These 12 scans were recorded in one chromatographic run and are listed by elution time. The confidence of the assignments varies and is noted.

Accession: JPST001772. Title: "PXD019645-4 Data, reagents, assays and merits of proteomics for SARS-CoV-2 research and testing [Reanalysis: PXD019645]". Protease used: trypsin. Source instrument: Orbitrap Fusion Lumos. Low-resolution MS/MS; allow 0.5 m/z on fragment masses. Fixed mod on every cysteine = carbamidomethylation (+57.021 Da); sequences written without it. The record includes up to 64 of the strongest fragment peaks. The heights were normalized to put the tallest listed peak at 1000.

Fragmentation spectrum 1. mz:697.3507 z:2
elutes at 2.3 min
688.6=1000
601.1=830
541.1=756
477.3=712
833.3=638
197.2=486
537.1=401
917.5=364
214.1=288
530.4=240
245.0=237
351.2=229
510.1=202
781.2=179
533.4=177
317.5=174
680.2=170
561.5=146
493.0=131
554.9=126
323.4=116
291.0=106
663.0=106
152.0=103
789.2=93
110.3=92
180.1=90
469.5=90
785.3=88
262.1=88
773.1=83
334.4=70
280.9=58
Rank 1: GRHPLPGSDSQSR - highly likely
Theoretical neutral mass: 1392.6858 Da | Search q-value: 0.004
Peak identities:
110.3: immonium H
197.2: b2-NH3
214.1: b2
262.1: y2
323.4: a3
334.4: b3-NH3
351.2: b3
477.3: y4
533.4: a5
561.5: b5
688.6: precursor-H2O^2
833.3: y8
917.5: b9

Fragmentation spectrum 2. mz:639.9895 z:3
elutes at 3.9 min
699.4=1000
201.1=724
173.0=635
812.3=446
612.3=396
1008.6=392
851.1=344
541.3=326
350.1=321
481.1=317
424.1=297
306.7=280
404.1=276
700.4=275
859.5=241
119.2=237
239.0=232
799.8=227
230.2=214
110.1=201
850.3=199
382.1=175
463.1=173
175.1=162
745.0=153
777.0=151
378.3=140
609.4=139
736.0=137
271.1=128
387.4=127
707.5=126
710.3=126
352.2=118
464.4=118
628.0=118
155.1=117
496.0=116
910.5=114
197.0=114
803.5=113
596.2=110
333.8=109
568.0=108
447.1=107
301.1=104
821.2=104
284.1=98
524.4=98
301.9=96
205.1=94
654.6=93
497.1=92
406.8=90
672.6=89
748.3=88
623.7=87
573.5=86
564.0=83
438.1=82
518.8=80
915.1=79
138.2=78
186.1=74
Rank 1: AETQGANHTPVISAHQTR - almost certain
Theoretical neutral mass: 1916.9453 Da | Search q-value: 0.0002
Peak identities:
110.1: immonium H
173.0: a2
175.1: y1
201.1: b2
284.1: b3-H2O
306.7: y5^2
350.1: y6^2
404.1: y3
406.8: y7^2
541.3: y4
612.3: y5
699.4: y6
700.4: y6 M+1
745.0: y14^2
812.3: y7
859.5: y16^2
910.5: b9
915.1: y17-H2O^2
1008.6: y9

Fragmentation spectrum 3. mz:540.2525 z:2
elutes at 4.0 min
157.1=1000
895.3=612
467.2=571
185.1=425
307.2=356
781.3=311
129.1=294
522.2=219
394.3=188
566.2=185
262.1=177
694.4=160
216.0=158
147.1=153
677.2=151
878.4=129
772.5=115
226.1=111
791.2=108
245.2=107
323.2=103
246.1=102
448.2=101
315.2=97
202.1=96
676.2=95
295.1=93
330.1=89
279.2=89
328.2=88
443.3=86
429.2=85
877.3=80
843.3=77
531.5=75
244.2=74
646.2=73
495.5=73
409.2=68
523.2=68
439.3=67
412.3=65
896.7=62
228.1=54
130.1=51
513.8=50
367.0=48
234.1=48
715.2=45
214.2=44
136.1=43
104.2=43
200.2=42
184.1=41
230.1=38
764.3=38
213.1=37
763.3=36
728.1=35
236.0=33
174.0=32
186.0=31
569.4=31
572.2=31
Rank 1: ALNSQVCCK - almost certain
Theoretical neutral mass: 1078.4900 Da | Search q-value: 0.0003
Peak identities:
129.1: y1-H2O
147.1: y1
157.1: a2
185.1: b2
307.2: y2
448.2: y7^2
467.2: y3
566.2: y4
694.4: y5
763.3: y6-H2O
764.3: y6-NH3
781.3: y6
877.3: y7-H2O
878.4: y7-NH3
895.3: y7

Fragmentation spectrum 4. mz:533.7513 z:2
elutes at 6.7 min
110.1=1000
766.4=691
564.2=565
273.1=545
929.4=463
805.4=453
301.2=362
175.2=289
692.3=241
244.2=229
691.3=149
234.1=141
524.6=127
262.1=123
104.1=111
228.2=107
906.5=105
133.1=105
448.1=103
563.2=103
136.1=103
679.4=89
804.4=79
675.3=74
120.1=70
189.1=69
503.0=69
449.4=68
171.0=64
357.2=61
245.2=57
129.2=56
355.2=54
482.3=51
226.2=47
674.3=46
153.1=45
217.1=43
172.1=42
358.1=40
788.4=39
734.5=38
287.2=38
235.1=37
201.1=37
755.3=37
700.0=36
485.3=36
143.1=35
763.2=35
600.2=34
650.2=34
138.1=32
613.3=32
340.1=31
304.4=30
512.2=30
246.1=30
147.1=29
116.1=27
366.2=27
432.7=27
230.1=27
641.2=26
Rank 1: HYSDFLER - almost certain
Theoretical neutral mass: 1065.4880 Da | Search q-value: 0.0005
Peak identities:
120.1: immonium F
136.1: immonium Y
175.2: y1
273.1: a2
287.2: y2-NH3
301.2: b2
340.1: y5^2
485.3: b4-H2O
524.6: precursor-H2O^2
564.2: y4
650.2: b5
679.4: y5
766.4: y6
929.4: y7

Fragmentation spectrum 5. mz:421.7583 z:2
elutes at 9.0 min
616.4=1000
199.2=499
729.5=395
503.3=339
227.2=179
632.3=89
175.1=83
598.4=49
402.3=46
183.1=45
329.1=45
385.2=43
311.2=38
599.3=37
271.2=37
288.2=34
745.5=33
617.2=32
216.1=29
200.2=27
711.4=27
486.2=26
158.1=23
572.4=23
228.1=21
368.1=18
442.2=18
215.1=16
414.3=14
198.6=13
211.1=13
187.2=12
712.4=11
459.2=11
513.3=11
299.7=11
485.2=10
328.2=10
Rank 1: [Acetyl]-IATGGLLR - more likely than not; or PETVKLR - less likely
More than one sequence is compatible with the scan.
Peak identities for the leading candidate:
158.1: y1-NH3
175.1: y1
199.2: a2
227.2: b2
271.2: y2-NH3
288.2: y2
311.2: b3-NH3
385.2: b4
442.2: b5
598.4: y6-H2O
616.4: y6
617.2: y6 M+1

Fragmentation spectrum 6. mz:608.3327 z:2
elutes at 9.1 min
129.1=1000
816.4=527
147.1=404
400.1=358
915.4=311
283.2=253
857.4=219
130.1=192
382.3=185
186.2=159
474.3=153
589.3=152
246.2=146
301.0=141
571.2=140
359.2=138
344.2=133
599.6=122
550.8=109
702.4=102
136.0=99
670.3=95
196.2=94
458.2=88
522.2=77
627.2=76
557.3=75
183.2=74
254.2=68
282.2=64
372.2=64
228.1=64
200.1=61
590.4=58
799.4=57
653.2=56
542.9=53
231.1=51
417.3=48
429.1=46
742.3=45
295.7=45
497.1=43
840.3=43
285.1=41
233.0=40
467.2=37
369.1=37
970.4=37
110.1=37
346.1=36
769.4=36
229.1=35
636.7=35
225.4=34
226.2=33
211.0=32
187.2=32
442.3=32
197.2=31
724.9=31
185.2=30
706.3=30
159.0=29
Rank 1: DGKVNIDDLVK - almost certain
Theoretical neutral mass: 1214.6507 Da | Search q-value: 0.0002
Peak identities:
129.1: y1-H2O
147.1: y1
228.1: y2-H2O
246.2: y2
283.2: b3-H2O
301.0: b3
359.2: y3
372.2: a4
382.3: b4-H2O
400.1: b4
458.2: y8^2
474.3: y4
497.1: b5-NH3
522.2: y9^2
550.8: y10^2
571.2: y5-H2O
589.3: y5
590.4: y5 M+1
599.6: precursor-H2O^2
627.2: b6
702.4: y6
742.3: b7
799.4: y7-NH3
816.4: y7
840.3: b8-NH3
857.4: b8
915.4: y8
970.4: b9

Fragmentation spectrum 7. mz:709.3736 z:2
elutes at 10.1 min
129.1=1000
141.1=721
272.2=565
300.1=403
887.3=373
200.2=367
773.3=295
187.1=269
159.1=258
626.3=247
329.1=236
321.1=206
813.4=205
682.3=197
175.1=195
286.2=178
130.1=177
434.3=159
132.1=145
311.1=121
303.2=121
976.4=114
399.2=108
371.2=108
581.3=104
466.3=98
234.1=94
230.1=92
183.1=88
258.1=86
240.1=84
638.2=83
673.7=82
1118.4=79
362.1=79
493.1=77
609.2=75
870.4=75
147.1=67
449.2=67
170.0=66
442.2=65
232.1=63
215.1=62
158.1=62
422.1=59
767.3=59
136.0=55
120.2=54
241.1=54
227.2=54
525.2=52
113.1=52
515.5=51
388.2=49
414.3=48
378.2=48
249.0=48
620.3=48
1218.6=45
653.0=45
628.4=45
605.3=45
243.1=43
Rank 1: AKEIYMTFLSSK - almost certain
Theoretical neutral mass: 1416.7323 Da | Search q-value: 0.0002
Peak identities:
120.2: immonium F
129.1: y1-H2O
136.0: immonium Y
147.1: y1
183.1: b2-NH3
200.2: b2
234.1: y2
303.2: y3-H2O
311.1: b3-H2O
321.1: y3
329.1: b3
414.3: a4
434.3: y4
442.2: b4
581.3: y5
605.3: b5
673.7: y11^2
682.3: y6
813.4: y7
976.4: y8
1218.6: y10

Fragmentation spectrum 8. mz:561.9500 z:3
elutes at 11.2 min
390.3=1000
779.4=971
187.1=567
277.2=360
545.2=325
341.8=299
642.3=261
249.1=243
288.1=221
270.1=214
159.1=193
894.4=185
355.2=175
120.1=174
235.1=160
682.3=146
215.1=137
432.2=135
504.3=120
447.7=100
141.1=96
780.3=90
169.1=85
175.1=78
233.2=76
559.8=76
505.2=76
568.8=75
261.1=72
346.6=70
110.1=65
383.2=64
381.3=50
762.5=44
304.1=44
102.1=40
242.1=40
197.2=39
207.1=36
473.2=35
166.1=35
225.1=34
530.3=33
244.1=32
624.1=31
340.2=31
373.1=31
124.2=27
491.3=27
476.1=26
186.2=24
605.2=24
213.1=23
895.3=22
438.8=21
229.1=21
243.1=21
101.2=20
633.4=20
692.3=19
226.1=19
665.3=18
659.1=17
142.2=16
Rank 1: GETIFEIDPHLQER - almost certain
Theoretical neutral mass: 1682.8264 Da | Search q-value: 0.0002
Peak identities:
110.1: immonium H
120.1: immonium F
159.1: a2
169.1: b2-H2O
175.1: y1
187.1: b2
270.1: b3-H2O
288.1: b3
304.1: y2
341.8: y5^2
383.2: b4-H2O
390.3: y6^2
432.2: y3
447.7: y7^2
504.3: y8^2
530.3: b5-H2O
545.2: y4
568.8: y9^2
642.3: y10^2
682.3: y5
779.4: y6
780.3: y6 M+1
894.4: y7
895.3: y7 M+1

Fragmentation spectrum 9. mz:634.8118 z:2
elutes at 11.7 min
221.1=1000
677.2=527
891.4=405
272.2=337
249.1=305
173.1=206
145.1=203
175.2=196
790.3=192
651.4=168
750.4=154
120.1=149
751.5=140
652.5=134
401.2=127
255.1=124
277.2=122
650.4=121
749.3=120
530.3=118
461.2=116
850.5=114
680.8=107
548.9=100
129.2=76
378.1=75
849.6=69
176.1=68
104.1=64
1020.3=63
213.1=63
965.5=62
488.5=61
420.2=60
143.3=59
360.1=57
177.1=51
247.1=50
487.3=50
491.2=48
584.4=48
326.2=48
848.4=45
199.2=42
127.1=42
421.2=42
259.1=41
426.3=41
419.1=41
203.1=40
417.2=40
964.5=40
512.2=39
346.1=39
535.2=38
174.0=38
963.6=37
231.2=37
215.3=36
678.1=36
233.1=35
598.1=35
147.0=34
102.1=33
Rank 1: TFETIFEEPR - almost certain
Theoretical neutral mass: 1267.6085 Da | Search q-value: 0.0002
Peak identities:
120.1: immonium F
175.2: y1
221.1: a2
231.2: b2-H2O
249.1: b2
255.1: y2-NH3
272.2: y2
360.1: b3-H2O
378.1: b3
401.2: y3
461.2: b4-H2O
512.2: y4-H2O
530.3: y4
584.4: y9^2
677.2: y5
678.1: y5 M+1
790.3: y6
850.5: b7-H2O
891.4: y7

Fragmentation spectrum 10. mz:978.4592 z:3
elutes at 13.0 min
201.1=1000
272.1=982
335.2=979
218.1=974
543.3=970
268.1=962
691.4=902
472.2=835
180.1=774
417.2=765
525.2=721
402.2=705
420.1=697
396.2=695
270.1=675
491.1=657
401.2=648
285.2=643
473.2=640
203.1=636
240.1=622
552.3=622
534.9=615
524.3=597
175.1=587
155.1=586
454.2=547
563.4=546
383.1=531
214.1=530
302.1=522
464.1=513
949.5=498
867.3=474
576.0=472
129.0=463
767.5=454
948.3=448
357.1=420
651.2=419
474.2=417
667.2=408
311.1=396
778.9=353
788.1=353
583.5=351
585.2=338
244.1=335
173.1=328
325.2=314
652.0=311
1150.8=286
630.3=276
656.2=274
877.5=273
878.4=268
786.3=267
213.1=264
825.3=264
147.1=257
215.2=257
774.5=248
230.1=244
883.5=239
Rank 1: GCSDVDPGIQGVVTDLAVSDAGEKVECR - highly likely
Theoretical neutral mass: 2932.3543 Da | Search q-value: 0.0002
Peak identities:
175.1: y1
218.1: b2
335.2: y2
402.2: b4-H2O
420.1: b4
464.1: y3
563.4: y4
691.4: y5
825.3: y15^2
877.5: y7
883.5: b18-H2O^2 or b9-H2O
1150.8: y22^2

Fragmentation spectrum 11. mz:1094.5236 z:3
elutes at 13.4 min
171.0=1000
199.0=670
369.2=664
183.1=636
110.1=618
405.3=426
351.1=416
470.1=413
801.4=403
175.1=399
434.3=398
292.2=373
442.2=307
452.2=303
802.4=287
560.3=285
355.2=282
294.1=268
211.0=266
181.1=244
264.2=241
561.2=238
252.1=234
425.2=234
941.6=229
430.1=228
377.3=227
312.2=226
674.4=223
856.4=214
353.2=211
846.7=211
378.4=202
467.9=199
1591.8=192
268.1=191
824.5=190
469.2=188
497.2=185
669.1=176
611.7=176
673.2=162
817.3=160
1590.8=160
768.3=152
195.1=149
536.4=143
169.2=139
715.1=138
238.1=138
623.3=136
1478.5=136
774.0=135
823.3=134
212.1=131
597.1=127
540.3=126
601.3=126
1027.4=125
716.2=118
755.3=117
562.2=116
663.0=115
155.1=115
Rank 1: TPIGTPAMNM[Oxidation]ATPTPGHIMSMTPEQLQAWR - about even; or TPIGTPAM[Oxidation]NMATPTPGHIMSMTPEQLQAWR - less likely
Too few site-determining ions to place the modification firmly.
Peak identities for the leading candidate:
110.1: immonium H
171.0: a2
175.1: y1
181.1: y2^2 or b2-H2O
199.0: b2
294.1: b3-H2O
312.2: b3
351.1: b4-H2O
369.2: b4
442.2: b9^2 or a5
452.2: b5-H2O
470.1: b5
560.3: y4
673.2: y5
801.4: y6
846.7: b17^2
941.6: y16^2
1027.4: y8
1590.8: y13 or y29^2

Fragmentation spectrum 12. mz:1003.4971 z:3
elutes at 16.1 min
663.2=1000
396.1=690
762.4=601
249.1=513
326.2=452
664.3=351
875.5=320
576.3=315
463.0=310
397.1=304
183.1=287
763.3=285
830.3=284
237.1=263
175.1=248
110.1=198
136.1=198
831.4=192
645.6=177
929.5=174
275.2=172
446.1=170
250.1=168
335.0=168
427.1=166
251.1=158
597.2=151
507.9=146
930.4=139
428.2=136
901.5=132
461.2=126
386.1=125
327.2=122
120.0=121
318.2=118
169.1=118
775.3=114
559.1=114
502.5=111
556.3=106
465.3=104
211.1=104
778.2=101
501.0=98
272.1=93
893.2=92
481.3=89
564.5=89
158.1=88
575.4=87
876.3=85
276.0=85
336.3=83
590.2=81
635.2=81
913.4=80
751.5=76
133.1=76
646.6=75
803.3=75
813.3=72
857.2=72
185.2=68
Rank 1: GQFNFVHVIVTPLDYECNLVSLQCR - highly likely
Theoretical neutral mass: 3007.4684 Da | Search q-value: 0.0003
Peak identities:
110.1: immonium H
120.0: immonium F
136.1: immonium Y
158.1: a2 or y1-NH3
169.1: b2-NH3
175.1: y1
335.0: y2
446.1: y3-NH3
463.0: y3
465.3: b8^2
575.4: y9^2
576.3: y4
663.2: y5
664.3: y5 M+1
762.4: y6
763.3: y6 M+1
813.3: b7-NH3
830.3: b7
831.4: b7 M+1
875.5: y7
876.3: y7 M+1
929.5: b8